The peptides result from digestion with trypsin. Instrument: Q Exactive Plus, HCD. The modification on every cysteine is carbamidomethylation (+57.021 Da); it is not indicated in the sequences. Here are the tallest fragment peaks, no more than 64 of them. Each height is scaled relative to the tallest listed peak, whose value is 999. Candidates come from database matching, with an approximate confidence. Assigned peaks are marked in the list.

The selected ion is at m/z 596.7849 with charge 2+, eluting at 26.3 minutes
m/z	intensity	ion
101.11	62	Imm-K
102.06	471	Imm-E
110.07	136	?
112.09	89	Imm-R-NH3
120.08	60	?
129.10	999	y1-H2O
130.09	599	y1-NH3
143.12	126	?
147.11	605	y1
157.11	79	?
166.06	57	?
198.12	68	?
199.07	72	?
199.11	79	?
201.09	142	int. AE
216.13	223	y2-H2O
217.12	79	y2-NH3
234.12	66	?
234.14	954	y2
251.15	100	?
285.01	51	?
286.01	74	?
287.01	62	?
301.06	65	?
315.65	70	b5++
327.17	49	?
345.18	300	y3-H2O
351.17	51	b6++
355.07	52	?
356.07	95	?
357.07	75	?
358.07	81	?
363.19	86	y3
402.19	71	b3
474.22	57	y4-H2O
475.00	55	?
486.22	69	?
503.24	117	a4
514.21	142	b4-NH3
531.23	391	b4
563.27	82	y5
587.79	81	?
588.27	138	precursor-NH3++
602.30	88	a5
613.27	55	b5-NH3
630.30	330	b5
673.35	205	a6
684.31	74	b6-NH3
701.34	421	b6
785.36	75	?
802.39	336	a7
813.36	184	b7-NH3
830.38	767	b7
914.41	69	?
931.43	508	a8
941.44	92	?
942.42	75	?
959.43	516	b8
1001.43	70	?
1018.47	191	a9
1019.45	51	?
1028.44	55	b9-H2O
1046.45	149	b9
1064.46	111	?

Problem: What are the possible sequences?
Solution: RMNEVAEESK
ID confidence: confident, 99%
Runners-up: nothing close

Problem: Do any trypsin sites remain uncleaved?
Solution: Missed after R1; count 1.

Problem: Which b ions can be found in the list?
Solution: b3, b4, b5, b6, b7, b8 and b9.

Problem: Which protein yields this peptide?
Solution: Heat shock 70 kDa protein 7, chloroplastic (HSP70-7, Q9LTX9), residues 152 to 161; number of other genes with the same peptide: 2.

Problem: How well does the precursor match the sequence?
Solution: From the calculated m/z, 596.7850, an error of -0.1 ppm follows.